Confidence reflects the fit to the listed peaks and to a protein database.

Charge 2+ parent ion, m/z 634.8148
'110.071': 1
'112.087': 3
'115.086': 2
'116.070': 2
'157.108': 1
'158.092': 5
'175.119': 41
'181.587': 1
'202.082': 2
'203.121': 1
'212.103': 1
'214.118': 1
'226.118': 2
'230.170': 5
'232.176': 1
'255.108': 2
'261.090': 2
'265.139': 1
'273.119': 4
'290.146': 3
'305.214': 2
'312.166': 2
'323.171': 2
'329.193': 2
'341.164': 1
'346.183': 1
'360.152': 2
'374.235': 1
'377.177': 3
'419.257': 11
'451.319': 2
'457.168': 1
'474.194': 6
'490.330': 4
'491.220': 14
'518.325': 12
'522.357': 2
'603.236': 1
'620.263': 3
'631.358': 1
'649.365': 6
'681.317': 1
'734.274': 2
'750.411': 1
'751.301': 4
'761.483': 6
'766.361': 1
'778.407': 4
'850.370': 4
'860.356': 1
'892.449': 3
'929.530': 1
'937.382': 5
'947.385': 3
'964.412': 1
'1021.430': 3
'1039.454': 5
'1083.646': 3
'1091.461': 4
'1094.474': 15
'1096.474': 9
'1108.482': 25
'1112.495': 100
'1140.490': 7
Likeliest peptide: (tmtpro)-NVMENSDR
P(correct): 99%
Next best: nothing close
Modified residues: a TMTpro tag on the N-terminus
Formula: C44[13C]7H86N14[15N]2O19S
Precursor mass error: -0.1 ppm
Intensity explained: 38%
Bond coverage: 7 of 7
Source protein: Nucleoporin NUP35 (Nup35, Q8R4R6)
Protein positions: 246-253
Observed mass: 1267.615 Da
Order not shown by the fragments: none
Matched peaks: y1 175.119, y4 491.220, b2 518.325, b1 419.257, y4-NH3 474.194, b3 649.365, y1-NH3 158.092, y2-NH3 273.119, y6 751.301, y7 850.370, a2 490.330, b4 778.407, y2 290.146, y3 377.177, y5 620.263, imm. R-NH3 112.087, b5 892.449, cleaved tag 305.214, y3-NH3 360.152, y6-NH3 734.274, b3-H2O 631.358, y1-H2O 157.108, a4 750.411, y5-NH3 603.236

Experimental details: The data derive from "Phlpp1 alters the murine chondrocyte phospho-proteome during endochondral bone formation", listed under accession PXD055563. Organism: Mus musculus. Sample details: material: chondrocytes; extract: total protein (unenriched); fraction: 04. The proteins had been digested by trypsin. Tandem mass spectra were obtained on Orbitrap Fusion Lumos.